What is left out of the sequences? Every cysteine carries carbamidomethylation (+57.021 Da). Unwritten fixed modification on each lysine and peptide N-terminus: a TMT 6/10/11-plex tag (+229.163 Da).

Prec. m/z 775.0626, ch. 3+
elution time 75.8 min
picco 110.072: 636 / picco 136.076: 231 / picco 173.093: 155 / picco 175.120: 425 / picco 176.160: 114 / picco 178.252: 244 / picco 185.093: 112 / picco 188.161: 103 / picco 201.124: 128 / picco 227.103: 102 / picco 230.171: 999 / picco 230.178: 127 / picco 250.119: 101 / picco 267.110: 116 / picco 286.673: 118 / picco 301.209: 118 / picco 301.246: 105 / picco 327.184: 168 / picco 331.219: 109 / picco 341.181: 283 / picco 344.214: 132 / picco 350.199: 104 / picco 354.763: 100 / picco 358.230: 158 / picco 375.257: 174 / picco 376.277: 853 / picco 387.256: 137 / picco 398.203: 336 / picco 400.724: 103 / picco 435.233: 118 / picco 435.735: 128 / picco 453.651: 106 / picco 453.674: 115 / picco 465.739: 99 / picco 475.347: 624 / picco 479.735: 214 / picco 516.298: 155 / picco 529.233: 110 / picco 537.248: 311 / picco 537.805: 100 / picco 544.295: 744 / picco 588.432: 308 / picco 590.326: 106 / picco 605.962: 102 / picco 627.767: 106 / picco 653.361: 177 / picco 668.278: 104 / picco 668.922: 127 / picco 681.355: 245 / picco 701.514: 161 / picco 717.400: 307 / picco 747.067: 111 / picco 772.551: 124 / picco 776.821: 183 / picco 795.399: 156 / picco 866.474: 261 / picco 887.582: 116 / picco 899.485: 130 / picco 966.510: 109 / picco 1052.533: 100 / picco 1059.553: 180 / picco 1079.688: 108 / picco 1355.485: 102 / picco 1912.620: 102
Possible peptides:
1. NAEHNYDM[Oxidation]DTDALIVK - near certain
Molecular formula: C94[13C]8H161N23[15N]2O34S
Calculated monoisotopic mass: 2322.1568 Da
Bonds covered: 13 of 15
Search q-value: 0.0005
Protein match: Large ribosomal subunit protein uL22 (rplV, B8G1X1)
Position in protein: 58-73
Specificity: one end was not made by the enzyme
Order taken from the database: A2-E3, M8-D9
Identified fragments:
picco 110.072: 636 (Imm-H) / picco 136.076: 231 (Imm-Y) / picco 173.093: 155 (unassigned) / picco 175.120: 425 (unassigned) / picco 176.160: 114 (unassigned) / picco 178.252: 244 (unassigned) / picco 185.093: 112 (unassigned) / picco 188.161: 103 (unassigned) / picco 201.124: 128 (unassigned) / picco 227.103: 102 (unassigned) / picco 230.171: 999 (tag ion) / picco 230.178: 127 (unassigned) / picco 250.119: 101 (unassigned) / picco 267.110: 116 (internal EH) / picco 286.673: 118 (unassigned) / picco 301.209: 118 (unassigned) / picco 301.246: 105 (unassigned) / picco 327.184: 168 (unassigned) / picco 331.219: 109 (unassigned) / picco 341.181: 283 (b4++) / picco 344.214: 132 (b1) / picco 350.199: 104 (unassigned) / picco 354.763: 100 (unassigned) / picco 358.230: 158 (unassigned) / picco 375.257: 174 (unassigned) / picco 376.277: 853 (y1) / picco 387.256: 137 (a2) / picco 398.203: 336 (b5++) / picco 400.724: 103 (unassigned) / picco 435.233: 118 (unassigned) / picco 435.735: 128 (unassigned) / picco 453.651: 106 (unassigned) / picco 453.674: 115 (unassigned) / picco 465.739: 99 (unassigned) / picco 475.347: 624 (y2) / picco 479.735: 214 (b6++) / picco 516.298: 155 (a3) / picco 529.233: 110 (unassigned) / picco 537.248: 311 (b7++) / picco 537.805: 100 (unassigned) / picco 544.295: 744 (b3) / picco 588.432: 308 (y3) / picco 590.326: 106 (unassigned) / picco 605.962: 102 (unassigned) / picco 627.767: 106 (unassigned) / picco 653.361: 177 (a4) / picco 668.278: 104 (b9++) / picco 668.922: 127 (unassigned) / picco 681.355: 245 (b4) / picco 701.514: 161 (y4) / picco 717.400: 307 (unassigned) / picco 747.067: 111 (unassigned) / picco 772.551: 124 (y5) / picco 776.821: 183 (unassigned) / picco 795.399: 156 (b5) / picco 866.474: 261 (unassigned) / picco 887.582: 116 (y6) / picco 899.485: 130 (unassigned) / picco 966.510: 109 (unassigned) / picco 1052.533: 100 (unassigned) / picco 1059.553: 180 (unassigned) / picco 1079.688: 108 (unassigned) / picco 1355.485: 102 (unassigned) / picco 1912.620: 102 (unassigned)

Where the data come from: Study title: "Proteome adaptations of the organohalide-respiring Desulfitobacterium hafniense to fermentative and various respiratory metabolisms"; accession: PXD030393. The sample comes from Desulfitobacterium hafniense DCB-2. Recorded for this sample: strain: DCB-2; material: cells; extract: OFF-Gel peptide fraction; fraction: 01. Digestion of the proteins employed trypsin. The spectra come from Orbitrap Fusion Lumos, and fragmentation was by HCD.